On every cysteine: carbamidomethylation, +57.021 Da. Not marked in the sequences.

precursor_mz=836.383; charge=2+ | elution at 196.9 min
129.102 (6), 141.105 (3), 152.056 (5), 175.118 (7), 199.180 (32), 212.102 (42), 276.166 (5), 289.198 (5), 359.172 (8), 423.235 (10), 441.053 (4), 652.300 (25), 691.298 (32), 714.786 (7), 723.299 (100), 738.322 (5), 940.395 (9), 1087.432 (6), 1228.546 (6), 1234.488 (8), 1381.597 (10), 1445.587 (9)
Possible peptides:
  IIPNFM[Oxidation]CQGGDFTR (confidence 99%)
Modifications: oxidation on M6
Molecular formula: C72H110N20O22S2
Matched intensity: 90%
Bonds covered: 8 of 13
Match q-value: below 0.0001
Source protein: Peptidyl-prolyl cis-trans isomerase (TRIADDRAFT_35865, B3RVS0)
Residues: 56-69
Ion assignments: [(175.118, "y1"), (199.180, "a2"), (212.102, "internal PN"), (276.166, "y2"), (359.172, "internal PNF"), (423.235, "y3"), (652.300, "y6"), (691.298, "y12-CH4SO(2+)"), (714.786, "y12-NH3(2+)"), (723.299, "y12(2+)"), (940.395, "y8"), (1087.432, "y9"), (1234.488, "y10"), (1381.597, "y12-CH4SO"), (1445.587, "y12")]

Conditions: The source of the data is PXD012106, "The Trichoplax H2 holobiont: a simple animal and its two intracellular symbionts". This sample is of Trichoplax sp. H2 origin. Conditions of this sample: material: whole animals. Proteolysis was carried out with trypsin. MS/MS on Q Exactive, fragmentation by HCD.